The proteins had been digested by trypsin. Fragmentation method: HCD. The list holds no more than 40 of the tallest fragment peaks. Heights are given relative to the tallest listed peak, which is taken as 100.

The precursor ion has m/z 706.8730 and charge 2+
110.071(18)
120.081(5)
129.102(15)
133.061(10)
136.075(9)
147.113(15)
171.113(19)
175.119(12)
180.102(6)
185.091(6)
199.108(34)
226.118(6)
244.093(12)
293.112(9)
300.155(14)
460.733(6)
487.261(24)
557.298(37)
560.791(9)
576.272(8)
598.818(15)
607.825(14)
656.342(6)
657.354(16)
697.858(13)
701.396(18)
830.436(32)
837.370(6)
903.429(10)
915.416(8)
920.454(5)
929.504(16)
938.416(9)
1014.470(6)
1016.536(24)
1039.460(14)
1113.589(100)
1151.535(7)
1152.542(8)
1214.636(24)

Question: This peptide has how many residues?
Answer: Residues: 13.

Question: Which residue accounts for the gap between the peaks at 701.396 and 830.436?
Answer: The peaks are 129.040 apart, matching glutamate (E) with residue mass 129.043.

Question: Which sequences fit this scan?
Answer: TPTPSVETLPQSR (very strong)

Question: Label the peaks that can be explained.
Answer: y1 +R at 175.119 | y4 +PQS at 487.261 | y6 +TL at 701.396 | y7 +E at 830.436 | y8 +V at 929.504 | y9 +S at 1016.536 | y10 +P at 1113.589 | y10++ at 557.298 | y11 +T at 1214.636 | y11++ at 607.825 | y12++ +P at 656.342 | b2 +TP at 199.108 | b3 +T at 300.155 | y11-H2O++ at 598.818 | a2 at 171.113 | internal PS at 185.091 | internal PQ at 226.118

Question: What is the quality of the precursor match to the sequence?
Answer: That is an error of +0.5 ppm, since the calculated m/z is 706.8726.

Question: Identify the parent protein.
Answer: Calmodulin-regulated spectrin-associated protein 1 (Camsap1, A2AHC3, Mus musculus), residues 1111 to 1123.